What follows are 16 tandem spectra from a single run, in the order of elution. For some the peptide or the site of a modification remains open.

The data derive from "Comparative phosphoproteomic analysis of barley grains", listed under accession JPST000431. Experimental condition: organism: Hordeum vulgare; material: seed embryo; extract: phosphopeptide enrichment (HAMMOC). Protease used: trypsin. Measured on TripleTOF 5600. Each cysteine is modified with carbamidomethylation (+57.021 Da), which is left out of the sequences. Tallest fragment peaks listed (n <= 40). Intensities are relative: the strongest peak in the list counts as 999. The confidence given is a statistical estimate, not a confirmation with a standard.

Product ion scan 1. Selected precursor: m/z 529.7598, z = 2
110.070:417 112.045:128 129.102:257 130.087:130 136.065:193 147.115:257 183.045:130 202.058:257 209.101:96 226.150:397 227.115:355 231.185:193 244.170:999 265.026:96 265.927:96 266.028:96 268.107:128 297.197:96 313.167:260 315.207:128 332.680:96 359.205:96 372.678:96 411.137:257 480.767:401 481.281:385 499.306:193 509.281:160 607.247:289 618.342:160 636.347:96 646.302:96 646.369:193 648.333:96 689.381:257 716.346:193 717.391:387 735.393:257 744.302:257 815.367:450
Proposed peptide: SRS[+79.9663]PVHAPK, probability 0.70 / S[+79.9663]RSPVHAPK, probability 0.25
The site of the modification is ambiguous.
Annotated peaks for the first candidate:
147.115  y1
244.170  y2
315.207  y3
815.367  b7
130.087  y1-NH3
297.197  y3-H2O
227.115  b2-NH3
313.167  b3-H3PO4
717.391  b7-H3PO4
359.205  b7-H3PO4 2+
110.070  H immonium

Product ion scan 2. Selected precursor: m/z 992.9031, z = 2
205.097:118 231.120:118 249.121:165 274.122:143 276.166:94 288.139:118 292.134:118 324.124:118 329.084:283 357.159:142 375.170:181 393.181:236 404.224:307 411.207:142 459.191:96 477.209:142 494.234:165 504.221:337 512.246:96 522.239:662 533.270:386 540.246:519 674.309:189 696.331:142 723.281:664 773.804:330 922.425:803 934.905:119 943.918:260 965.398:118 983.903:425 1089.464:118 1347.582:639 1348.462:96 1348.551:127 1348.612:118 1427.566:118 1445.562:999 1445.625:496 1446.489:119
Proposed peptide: FGSFTPGSDS[+79.9663]PEYEQTR, probability 0.80 / FGSFTPGS[+79.9663]DSPEYEQTR, probability 0.20
The site of the modification is ambiguous.
Annotated peaks for the first candidate:
276.166  y2
404.224  y3
533.270  y4
696.331  y5
922.425  y7
1445.562  y12
723.281  y12 2+
773.804  y13 2+
205.097  b2
540.246  b5
1347.582  y12-H3PO4
274.122  b3-H2O
522.239  b5-H2O
965.398  b10-H3PO4
512.246  a5
943.918  p-H3PO4 2+
983.903  p-H2O 2+
249.121  FT internal

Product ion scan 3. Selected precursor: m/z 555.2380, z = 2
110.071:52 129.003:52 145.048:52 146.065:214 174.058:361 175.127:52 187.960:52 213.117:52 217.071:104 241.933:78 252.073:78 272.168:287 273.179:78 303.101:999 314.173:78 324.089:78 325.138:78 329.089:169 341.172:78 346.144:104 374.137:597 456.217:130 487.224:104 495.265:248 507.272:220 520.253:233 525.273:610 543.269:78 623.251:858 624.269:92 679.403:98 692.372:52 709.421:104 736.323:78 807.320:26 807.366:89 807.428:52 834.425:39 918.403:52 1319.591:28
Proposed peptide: [+42.0106]-MEALPSS[+79.9663]PR, probability 0.90 / [+42.0106]-MEALPS[+79.9663]SPR, probability 0.10
The site of the modification is ambiguous.
Annotated peaks for the first candidate:
272.168  y2
623.251  y5
807.366  y7
174.058  b1
303.101  b2
374.137  b3
487.224  b4
525.273  y5-H3PO4
918.403  y8-H2O
146.065  a1
346.144  a3
314.173  EAL internal

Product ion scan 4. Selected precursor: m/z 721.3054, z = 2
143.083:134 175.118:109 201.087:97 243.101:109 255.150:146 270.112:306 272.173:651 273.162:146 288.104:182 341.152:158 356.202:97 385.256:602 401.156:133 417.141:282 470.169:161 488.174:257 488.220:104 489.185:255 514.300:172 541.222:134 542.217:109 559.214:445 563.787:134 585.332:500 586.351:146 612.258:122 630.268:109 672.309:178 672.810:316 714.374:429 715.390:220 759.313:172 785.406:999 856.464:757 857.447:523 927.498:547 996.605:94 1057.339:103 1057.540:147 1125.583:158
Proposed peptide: SMS[+79.9663]EAAAEAELPR, probability 0.60 / S[+79.9663]MSEAAAEAELPR, probability 0.35
The site of the modification is ambiguous.
Annotated peaks for the first candidate:
175.118  y1
272.173  y2
385.256  y3
514.300  y4
585.332  y5
714.374  y6
785.406  y7
856.464  y8
927.498  y9
612.258  y11 2+
1057.339  b10
288.104  b3-H3PO4
417.141  b4-H3PO4
488.174  b5-H3PO4
559.214  b6-H3PO4
759.313  b8-H3PO4
672.309  p-H3PO4 2+
201.087  EA internal

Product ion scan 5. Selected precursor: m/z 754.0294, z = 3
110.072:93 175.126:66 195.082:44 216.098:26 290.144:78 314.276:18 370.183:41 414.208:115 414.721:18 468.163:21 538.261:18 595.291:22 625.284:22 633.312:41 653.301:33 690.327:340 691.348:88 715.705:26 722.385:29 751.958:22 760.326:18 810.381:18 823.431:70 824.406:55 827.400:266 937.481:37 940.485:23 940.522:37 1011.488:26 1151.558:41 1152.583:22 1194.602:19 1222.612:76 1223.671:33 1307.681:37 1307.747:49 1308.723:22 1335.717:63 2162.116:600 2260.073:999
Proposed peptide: S[+79.9663]GSRPQLDLSGAAIHGTLEDR, probability 0.60 / SGS[+79.9663]RPQLDLSGAAIHGTLEDR, probability 0.25
The site of the modification is ambiguous.
Annotated peaks for the first candidate:
290.144  y2
633.312  y5
827.400  y7
414.208  y7 2+
940.485  y8
468.163  b4
625.284  b12 2+
810.381  y7-NH3
370.183  b4-H3PO4
595.291  b6-H3PO4
1151.558  b12-H3PO4
1222.612  b13-H3PO4
1335.717  b14-H3PO4
2260.073  p
216.098  SGA internal
110.072  H immonium

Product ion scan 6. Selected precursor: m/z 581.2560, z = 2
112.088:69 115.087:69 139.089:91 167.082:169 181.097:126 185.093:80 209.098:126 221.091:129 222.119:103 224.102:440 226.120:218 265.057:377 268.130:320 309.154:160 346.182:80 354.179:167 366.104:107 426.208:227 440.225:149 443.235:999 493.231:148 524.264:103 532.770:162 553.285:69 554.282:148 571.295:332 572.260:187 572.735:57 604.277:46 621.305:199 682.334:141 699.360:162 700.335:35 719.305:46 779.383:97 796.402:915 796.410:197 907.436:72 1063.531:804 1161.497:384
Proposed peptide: SPT[+79.9663]PQQPGNR, probability 0.60 / S[+79.9663]PTPQQPGNR, probability 0.40
The site of the modification is ambiguous.
Annotated peaks for the first candidate:
346.182  y3
443.235  y4
571.295  y5
699.360  y6
796.402  y7
185.093  b2
366.104  b3
426.208  y4-NH3
682.334  y6-NH3
779.383  y7-NH3
440.225  y8-H3PO4 2+
167.082  b2-H2O
268.130  b3-H3PO4
493.231  b5-H3PO4
621.305  b6-H3PO4
572.735  p-NH3 2+
1161.497  p
226.120  PQ internal
112.088  R-NH3 immonium

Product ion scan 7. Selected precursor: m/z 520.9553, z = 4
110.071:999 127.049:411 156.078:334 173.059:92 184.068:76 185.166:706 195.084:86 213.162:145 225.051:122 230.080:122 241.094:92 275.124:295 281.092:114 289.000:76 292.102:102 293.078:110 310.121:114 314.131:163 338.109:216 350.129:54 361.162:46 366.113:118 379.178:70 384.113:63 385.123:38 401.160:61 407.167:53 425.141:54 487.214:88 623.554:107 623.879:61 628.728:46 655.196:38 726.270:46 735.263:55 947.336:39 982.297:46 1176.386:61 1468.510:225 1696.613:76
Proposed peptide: VIGDGGNPDGHDDDDDGHHH, probability 0.90
Annotated peaks:
156.078  y1
487.214  y4
947.336  y8
628.728  y11 2+
1468.510  y13
1696.613  y16
623.554  y18 3+
213.162  b2
350.129  y6-H2O 2+
185.166  a2
173.059  GD internal
230.080  GDG internal
407.167  PDGH internal
110.071  H immonium

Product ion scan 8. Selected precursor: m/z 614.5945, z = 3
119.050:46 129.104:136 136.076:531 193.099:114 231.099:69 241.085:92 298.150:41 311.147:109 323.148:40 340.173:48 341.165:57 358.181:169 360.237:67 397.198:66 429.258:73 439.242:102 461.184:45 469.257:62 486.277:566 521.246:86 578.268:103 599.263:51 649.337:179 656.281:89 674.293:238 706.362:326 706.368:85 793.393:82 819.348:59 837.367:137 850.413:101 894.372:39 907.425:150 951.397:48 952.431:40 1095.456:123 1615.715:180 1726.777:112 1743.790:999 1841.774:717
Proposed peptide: KTEEEGYGGSGYGS[+79.9663]GRK, probability 0.99
Annotated peaks:
360.237  y3
674.293  b6
837.367  b7
894.372  b8
951.397  b9
1095.456  b11
429.258  y4-H3PO4
486.277  y5-H3PO4
649.337  y6-H3PO4
706.362  y7-H3PO4
793.393  y8-H3PO4
397.198  y8-H3PO4 2+
850.413  y9-H3PO4
907.425  y10-H3PO4
1615.715  y16-H3PO4
599.263  b5-H2O
656.281  b6-H2O
819.348  b7-H2O
136.076  Y immonium

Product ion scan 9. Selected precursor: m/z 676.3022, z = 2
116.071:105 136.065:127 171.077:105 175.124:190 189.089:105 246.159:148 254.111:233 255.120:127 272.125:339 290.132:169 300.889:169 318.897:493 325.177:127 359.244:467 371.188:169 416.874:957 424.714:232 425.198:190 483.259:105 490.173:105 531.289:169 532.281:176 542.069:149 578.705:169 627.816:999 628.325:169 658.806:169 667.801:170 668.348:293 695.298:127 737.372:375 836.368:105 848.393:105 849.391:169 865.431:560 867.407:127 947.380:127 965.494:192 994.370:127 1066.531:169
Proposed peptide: STTVQS[+79.9663]HGDLAR, probability 0.99
Annotated peaks:
246.159  y2
359.244  y3
531.289  y5
668.348  y6
189.089  b2
290.132  b3
737.372  y7-H3PO4
865.431  y8-H3PO4
171.077  b2-H2O
272.125  b3-H2O
371.188  b4-H2O
667.801  p-NH3 2+

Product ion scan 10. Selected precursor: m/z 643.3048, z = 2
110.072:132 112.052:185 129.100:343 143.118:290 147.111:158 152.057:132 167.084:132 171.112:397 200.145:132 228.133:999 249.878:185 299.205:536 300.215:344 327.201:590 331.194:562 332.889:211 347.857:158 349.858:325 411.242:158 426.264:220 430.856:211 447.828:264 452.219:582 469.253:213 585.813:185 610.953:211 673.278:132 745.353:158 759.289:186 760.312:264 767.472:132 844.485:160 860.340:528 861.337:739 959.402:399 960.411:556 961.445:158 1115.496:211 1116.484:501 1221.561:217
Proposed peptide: VAGVVTSSSS[+79.9663]PSK, probability 0.50 / VAGVVTS[+79.9663]SSSPSK, probability 0.15 / VAGVVTSS[+79.9663]SSPSK, probability 0.15 / VAGVVTSSS[+79.9663]SPSK, probability 0.15
The site of the modification is ambiguous.
Annotated peaks for the first candidate:
147.111  y1
331.194  y3
759.289  y7
860.340  y8
959.402  y9
1115.496  y11
171.112  b2
228.133  b3
327.201  b4
426.264  b5
129.100  y1-H2O
143.118  a2
299.205  a4

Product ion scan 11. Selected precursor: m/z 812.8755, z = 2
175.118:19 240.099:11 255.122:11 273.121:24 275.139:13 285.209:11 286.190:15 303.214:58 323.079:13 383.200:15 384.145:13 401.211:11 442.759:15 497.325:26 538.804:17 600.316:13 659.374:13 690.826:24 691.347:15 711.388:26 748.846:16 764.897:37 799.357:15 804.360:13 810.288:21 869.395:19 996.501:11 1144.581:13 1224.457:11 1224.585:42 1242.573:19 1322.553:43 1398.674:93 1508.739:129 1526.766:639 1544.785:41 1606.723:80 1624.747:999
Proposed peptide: [+42.0106]-ASGQQERS[+79.9663]QLDRK, probability 0.85
Annotated peaks:
303.214  y2
659.374  y5
799.357  b7
1322.553  b11
286.190  y2-NH3
401.211  y3-NH3
442.759  y7-H3PO4 2+
240.099  b3-H2O
690.826  b12-H3PO4 2+
804.360  p-NH3 2+
1624.747  p

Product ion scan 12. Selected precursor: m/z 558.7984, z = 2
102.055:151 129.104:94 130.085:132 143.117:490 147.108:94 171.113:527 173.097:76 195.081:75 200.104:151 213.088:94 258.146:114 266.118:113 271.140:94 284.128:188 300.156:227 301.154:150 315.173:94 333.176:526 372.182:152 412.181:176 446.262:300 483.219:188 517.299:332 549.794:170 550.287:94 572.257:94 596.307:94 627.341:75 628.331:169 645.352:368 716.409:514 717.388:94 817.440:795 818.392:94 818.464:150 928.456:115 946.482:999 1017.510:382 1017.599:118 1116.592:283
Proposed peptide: VAETAQAIGEK, probability 0.99
Annotated peaks:
333.176  y3
446.262  y4
517.299  y5
645.352  y6
817.440  y8
946.482  y9
1017.510  y10
171.113  b2
300.156  b3
129.104  y1-H2O
130.085  y1-NH3
258.146  y2-H2O
627.341  y6-H2O
628.331  y6-NH3
928.456  y9-H2O
143.117  a2
549.794  p-H2O 2+
550.287  p-NH3 2+
1116.592  p
200.104  AQ internal
271.140  AQA internal
102.055  E immonium

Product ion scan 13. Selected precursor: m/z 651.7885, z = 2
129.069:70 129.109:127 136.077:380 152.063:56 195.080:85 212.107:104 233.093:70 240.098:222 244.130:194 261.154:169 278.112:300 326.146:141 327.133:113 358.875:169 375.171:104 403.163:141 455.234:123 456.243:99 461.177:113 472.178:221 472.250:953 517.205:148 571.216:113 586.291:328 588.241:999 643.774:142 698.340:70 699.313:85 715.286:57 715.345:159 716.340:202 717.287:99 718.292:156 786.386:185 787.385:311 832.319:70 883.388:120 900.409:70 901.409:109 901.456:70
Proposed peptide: [-17.0265]-QQYNAENPNNK, probability 0.99
Annotated peaks:
261.154  y2
472.250  y4
586.291  y5
715.345  y6
786.386  y7
900.409  y8
240.098  b2
403.163  b3
517.205  b4
588.241  b5
717.287  b6
244.130  y2-NH3
883.388  y8-NH3
571.216  b5-NH3
212.107  a2
375.171  a3
278.112  YN internal
326.146  NPN internal
136.077  Y immonium

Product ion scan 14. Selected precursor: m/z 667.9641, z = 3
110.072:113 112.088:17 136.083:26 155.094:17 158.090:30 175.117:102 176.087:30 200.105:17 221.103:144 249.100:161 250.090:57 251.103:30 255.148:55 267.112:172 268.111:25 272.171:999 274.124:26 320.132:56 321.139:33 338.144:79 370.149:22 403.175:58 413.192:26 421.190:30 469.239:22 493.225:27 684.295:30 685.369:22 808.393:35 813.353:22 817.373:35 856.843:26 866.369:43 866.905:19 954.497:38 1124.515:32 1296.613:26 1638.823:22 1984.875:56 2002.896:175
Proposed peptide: EHATAAS[+79.9663]YHPTAGAAVDPR, probability 0.65 / EHAT[+79.9663]AASYHPTAGAAVDPR, probability 0.15 / EHATAASY[+79.9663]HPTAGAAVDPR, probability 0.10
The site of the modification is ambiguous.
Annotated peaks for the first candidate:
175.117  y1
272.171  y2
685.369  y7
954.497  y10
267.112  b2
338.144  b3
158.090  y1-NH3
255.148  y2-NH3
469.239  y4-NH3
249.100  b2-H2O
320.132  b3-H2O
421.190  b4-H2O
813.353  b8-H3PO4
856.843  b17-H2O 2+
110.072  H immonium
112.088  R-NH3 immonium

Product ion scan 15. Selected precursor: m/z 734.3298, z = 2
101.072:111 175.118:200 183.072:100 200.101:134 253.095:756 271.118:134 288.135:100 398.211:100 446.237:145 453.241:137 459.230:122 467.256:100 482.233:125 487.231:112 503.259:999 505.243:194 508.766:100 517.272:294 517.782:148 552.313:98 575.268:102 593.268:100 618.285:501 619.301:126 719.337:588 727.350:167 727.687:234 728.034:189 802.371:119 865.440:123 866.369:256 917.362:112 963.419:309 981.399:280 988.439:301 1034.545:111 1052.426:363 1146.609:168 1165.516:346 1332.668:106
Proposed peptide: AQASFPAETPS[+79.9663]PGK, probability 0.70 / AQASFPAET[+79.9663]PSPGK, probability 0.20
The site of the modification is ambiguous.
Annotated peaks for the first candidate:
866.369  y8
963.419  y9
200.101  b2
505.243  b5
802.371  b8
467.256  y5-H3PO4
865.440  y9-H3PO4
487.231  b5-H2O
101.072  Q immonium

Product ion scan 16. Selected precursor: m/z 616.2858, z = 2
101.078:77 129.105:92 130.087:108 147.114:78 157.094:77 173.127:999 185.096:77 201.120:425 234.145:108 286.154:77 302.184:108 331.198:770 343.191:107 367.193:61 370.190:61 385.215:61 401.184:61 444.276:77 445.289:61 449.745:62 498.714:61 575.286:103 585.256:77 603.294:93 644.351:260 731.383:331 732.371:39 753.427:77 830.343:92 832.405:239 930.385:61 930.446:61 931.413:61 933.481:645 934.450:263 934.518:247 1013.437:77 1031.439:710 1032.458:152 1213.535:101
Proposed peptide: TVTTS[+79.9663]MSLPSK, probability 0.65 / TVTTSMS[+79.9663]LPSK, probability 0.20 / TVTT[+79.9663]SMSLPSK, probability 0.15
The site of the modification is ambiguous.
Annotated peaks for the first candidate:
147.114  y1
234.145  y2
331.198  y3
444.276  y4
930.385  y8
1031.439  y9
201.120  b2
130.087  y1-NH3
644.351  y6-H2O
731.383  y7-H3PO4
832.405  y8-H3PO4
933.481  y9-H3PO4
1013.437  y9-H2O
385.215  b4-H2O
173.127  a2